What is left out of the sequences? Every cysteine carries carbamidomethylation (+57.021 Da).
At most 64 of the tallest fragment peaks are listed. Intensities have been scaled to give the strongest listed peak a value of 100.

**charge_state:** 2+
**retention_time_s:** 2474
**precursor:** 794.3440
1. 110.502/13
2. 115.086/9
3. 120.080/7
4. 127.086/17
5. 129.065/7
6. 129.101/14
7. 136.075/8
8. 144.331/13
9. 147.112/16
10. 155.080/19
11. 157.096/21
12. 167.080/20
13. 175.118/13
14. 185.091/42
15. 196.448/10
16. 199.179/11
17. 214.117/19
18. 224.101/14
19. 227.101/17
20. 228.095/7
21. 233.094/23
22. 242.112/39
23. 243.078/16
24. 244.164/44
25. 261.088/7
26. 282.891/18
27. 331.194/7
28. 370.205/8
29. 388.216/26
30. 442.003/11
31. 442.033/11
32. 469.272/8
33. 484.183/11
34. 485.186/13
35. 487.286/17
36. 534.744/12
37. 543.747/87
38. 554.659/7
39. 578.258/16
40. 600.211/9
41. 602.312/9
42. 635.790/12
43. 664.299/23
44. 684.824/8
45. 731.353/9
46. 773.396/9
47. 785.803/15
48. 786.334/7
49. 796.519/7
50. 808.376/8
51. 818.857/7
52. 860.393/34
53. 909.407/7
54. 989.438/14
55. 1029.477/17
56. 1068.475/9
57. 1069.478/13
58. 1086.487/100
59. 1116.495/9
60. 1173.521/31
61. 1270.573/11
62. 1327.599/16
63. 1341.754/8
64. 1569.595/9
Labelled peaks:
147.112  y1+ +K
244.164  y2+ +P
331.194  y3+ +S
388.216  y4+ +G
487.286  y5+ +V
602.312  y6+ +D
731.353  y7+ +E
860.393  y8+ +E
989.438  y9+ +E
1086.487  y10+ +P
543.747  y10++
1173.521  y11+ +S
1270.573  y12+ +P
635.790  y12++
1327.599  y13+ +G
664.299  y13++
261.088  b2+ +EM
129.101  y1-H2O+
370.205  y4-H2O+
469.272  y5-H2O+
1068.475  y10-H2O+
534.744  y10-H2O++
578.258  y11-H2O++
243.078  b2-H2O+
484.183  b5-H2O+
233.094  a2+
127.086  GP-CO internal
155.080  GP internal
157.096  VG internal
167.080  PS-H2O internal
185.091  PS internal
224.101  GPS-H2O internal
227.101  PE internal
242.112  GPS internal
485.186  PEEE internal
600.211  PEEED internal
Top hit: EMGPSPEEEDVGSPK (near certain)
PTMs: none; Monoisotopic mass: 1586.6770 Da; Precursor mass error: -2.2 ppm; Bond coverage: 13 of 14; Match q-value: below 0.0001; Source protein: Protein polybromo-1 (pbrm1l, A0A671VR53); Position in protein: 630-644

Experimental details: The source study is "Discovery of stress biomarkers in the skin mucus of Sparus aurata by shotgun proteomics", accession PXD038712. This one is from Sparus aurata. Conditions of this sample: material: skin mucus; treatment: repeated net-handling. Cleavage enzyme: trypsin. Tandem mass spectra were obtained on Q Exactive.